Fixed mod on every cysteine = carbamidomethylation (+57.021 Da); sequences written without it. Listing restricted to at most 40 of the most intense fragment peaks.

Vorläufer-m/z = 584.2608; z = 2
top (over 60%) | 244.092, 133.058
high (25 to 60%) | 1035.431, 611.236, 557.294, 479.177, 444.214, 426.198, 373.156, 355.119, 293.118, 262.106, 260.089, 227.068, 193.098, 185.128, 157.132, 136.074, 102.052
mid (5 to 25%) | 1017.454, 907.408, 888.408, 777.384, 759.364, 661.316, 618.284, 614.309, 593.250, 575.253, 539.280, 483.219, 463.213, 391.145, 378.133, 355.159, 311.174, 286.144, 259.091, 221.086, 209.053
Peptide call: no peptide assigned

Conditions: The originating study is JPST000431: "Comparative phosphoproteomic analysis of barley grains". Recorded for this sample: organism: Hordeum vulgare; material: seed embryo; extract: phosphopeptide enrichment (HAMMOC). The digest was prepared with trypsin. MS/MS acquired on TripleTOF 5600.